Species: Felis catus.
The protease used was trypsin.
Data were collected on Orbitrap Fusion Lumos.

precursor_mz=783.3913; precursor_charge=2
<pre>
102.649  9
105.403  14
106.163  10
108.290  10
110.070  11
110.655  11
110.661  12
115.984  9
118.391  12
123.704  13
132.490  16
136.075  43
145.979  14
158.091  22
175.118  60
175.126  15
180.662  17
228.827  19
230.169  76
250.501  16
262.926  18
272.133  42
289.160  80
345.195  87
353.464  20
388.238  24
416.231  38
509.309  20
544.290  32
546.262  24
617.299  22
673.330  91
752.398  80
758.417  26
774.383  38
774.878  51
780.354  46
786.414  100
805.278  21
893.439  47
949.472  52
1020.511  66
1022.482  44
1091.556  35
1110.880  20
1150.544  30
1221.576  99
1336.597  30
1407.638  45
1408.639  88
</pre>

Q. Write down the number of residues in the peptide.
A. Residue count: 12.

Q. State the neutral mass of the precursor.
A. It is 1564.768 Da, since (m/z − 1.00728) × 2 gives that value.

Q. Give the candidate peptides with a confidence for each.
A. (tmt)-DAQELYAAGENR [99%]

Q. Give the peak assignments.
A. 136.075 imm Y; 158.091 y1-NH3; 175.118 y1; 230.169 whole tag; 272.133 y2-NH3; 289.160 y2; 345.195 b1; 388.238 a2; 416.231 b2; 544.290 b3; 546.262 y5; 617.299 y6; 673.330 b4; 758.417 a5; 774.383 parent-H2O++; 774.878 parent-NH3++; 780.354 y7; 786.414 b5; 893.439 y8; 949.472 b6; 1020.511 b7; 1022.482 y9; 1091.556 b8; 1150.544 y10; 1221.576 y11

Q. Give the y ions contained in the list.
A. y1, y2, y5, y6, y7, y8, y9, y10 and y11.

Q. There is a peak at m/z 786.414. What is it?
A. That peak, m/z 786.414, is b5: the first 5 residues (DAQEL), charge 1+.

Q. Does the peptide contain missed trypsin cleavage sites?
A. Zero missed sites.